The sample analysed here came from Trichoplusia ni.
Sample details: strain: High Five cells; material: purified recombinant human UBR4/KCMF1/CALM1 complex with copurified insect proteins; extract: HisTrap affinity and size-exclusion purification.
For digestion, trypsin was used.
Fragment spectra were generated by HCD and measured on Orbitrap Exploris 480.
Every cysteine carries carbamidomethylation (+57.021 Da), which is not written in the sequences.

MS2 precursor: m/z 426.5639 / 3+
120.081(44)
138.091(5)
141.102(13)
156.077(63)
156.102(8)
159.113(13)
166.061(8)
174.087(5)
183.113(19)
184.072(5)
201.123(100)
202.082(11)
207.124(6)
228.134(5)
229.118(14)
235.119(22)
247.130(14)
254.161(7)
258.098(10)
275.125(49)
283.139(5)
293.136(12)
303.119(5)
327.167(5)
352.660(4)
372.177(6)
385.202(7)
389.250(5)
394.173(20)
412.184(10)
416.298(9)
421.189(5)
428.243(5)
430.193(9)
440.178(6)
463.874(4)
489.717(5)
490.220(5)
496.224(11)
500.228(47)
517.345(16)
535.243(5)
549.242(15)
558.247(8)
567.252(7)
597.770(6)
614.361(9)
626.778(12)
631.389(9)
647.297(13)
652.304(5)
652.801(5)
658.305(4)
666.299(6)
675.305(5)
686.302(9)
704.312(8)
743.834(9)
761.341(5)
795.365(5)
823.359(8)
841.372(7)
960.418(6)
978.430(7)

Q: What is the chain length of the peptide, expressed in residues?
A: Length: 10 residues.

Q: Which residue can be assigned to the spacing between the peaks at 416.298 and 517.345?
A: The interval measures 101.047 and matches threonine (T), residue mass 101.048.

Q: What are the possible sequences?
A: RPMDFNTIRK, probability 0.99

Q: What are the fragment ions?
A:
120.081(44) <imm(F)>
138.091(5) <unknown>
141.102(13) <unknown>
156.077(63) <unknown>
156.102(8) <unknown>
159.113(13) <unknown>
166.061(8) <unknown>
174.087(5) <unknown>
183.113(19) <unknown>
184.072(5) <unknown>
201.123(100) <unknown>
202.082(11) <unknown>
207.124(6) <unknown>
228.134(5) <unknown>
229.118(14) <unknown>
235.119(22) <unknown>
247.130(14) <unknown>
254.161(7) <b2>
258.098(10) <unknown>
275.125(49) <unknown>
283.139(5) <unknown>
293.136(12) <unknown>
303.119(5) <unknown>
327.167(5) <unknown>
352.660(4) <unknown>
372.177(6) <unknown>
385.202(7) <b3>
389.250(5) <unknown>
394.173(20) <unknown>
412.184(10) <unknown>
416.298(9) <y3>
421.189(5) <unknown>
428.243(5) <unknown>
430.193(9) <unknown>
440.178(6) <unknown>
463.874(4) <unknown>
489.717(5) <unknown>
490.220(5) <unknown>
496.224(11) <unknown>
500.228(47) <b4>
517.345(16) <y4>
535.243(5) <unknown>
549.242(15) <unknown>
558.247(8) <unknown>
567.252(7) <unknown>
597.770(6) <unknown>
614.361(9) <y5-NH3>
626.778(12) <unknown>
631.389(9) <y5>
647.297(13) <b5>
652.304(5) <unknown>
652.801(5) <unknown>
658.305(4) <unknown>
666.299(6) <unknown>
675.305(5) <unknown>
686.302(9) <unknown>
704.312(8) <unknown>
743.834(9) <unknown>
761.341(5) <b6>
795.365(5) <unknown>
823.359(8) <unknown>
841.372(7) <unknown>
960.418(6) <unknown>
978.430(7) <unknown>

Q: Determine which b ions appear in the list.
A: b2, b3, b4, b5 and b6.

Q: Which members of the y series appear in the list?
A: y3, y4 and y5.